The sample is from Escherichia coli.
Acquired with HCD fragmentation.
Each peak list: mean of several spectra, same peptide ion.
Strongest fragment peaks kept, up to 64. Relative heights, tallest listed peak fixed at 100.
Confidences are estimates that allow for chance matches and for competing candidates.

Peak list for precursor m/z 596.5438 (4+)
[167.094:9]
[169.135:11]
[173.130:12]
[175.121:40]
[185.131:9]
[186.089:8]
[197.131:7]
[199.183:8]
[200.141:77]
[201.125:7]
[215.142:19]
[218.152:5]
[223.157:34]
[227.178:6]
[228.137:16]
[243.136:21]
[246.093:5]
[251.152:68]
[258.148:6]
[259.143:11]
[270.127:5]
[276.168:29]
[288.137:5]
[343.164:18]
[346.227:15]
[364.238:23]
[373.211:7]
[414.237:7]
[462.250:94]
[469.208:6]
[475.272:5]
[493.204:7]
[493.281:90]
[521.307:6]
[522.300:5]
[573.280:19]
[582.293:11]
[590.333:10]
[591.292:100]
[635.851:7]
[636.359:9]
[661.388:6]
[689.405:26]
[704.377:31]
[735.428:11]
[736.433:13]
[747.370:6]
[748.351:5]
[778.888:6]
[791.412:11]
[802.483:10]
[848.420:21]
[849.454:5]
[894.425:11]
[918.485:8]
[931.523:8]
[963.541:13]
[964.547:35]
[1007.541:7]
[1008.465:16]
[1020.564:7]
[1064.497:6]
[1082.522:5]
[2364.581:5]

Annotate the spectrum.
175.121 = y1 +R, 276.168 = y2 +T, 462.250 = y3 +W, 591.292 = y4 +E, 704.377 = y5 +L, 791.412 = y6 +S, 848.420 = y7 +G, 1008.465 = y8 +C(+57.02), 251.152 = b2 +HL, 364.238 = b3 +L, 493.281 = b4 +E, 590.333 = b5 +P, 689.405 = b6 +V, 802.483 = b7 +L, 931.523 = b8 +E, 259.143 = y2-17, 573.280 = y4-18, 346.227 = b3-18, 475.272 = b4-18, 223.157 = a2, 169.135 = internal PV-28, 173.130 = internal SL-28, 186.089 = internal NA, 197.131 = internal PV, 199.183 = internal LL-28, 201.125 = internal SL, 215.142 = internal LE-28, 227.178 = internal LL, 243.136 = internal LE, 258.148 = internal GSL, 270.127 = internal WT-18, 288.137 = internal WT

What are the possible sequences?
{"HLLEPVLEAM(+57.02)NAC(+57.02)GSLEWTR": 0.98}